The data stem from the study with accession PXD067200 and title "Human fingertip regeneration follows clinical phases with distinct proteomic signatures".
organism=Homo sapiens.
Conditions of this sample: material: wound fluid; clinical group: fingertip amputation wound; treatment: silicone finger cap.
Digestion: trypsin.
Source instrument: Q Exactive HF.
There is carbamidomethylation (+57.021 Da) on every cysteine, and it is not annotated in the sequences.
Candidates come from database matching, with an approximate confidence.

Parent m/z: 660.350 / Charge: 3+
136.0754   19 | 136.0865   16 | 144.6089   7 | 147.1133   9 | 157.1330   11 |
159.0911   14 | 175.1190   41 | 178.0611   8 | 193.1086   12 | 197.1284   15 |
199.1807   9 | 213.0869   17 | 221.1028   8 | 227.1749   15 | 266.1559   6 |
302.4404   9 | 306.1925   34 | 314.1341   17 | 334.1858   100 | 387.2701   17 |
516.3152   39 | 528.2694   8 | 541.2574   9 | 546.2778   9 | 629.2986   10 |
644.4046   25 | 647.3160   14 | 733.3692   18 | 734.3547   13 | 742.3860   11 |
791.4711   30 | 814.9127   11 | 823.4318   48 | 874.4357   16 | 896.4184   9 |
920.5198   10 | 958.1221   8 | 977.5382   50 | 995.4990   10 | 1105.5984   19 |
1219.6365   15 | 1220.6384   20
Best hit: [+26.0157]-LGHPDTLNQGEFKELVR
Estimated confidence: very likely, 90%
Next best: none close
Backbone bonds with an ion: 13 of 16 | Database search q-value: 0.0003 | Measured neutral mass: 1978.028 Da | Order not fixed by the main ion series: L1-G2, P4-D5, L15-V16
Assigned peaks: y1 at 175.1190; y3 at 387.2701; y4 at 516.3152; y5 at 644.4046; y6 at 791.4711; y7 at 920.5198; y8 at 977.5382; y9 at 1105.5984; y10 at 1219.6365; y14++ at 823.4318; b2 at 197.1284; b3 at 334.1858; b5 at 546.2778; b6 at 647.3160; b8 at 874.4357; y14-NH3++ at 814.9127; b6-H2O at 629.2986; b7-H2O at 742.3860; a3 at 306.1925; internal PD at 213.0869; internal PDT at 314.1341; internal PDTLN at 541.2574; y10 13C at 1220.6384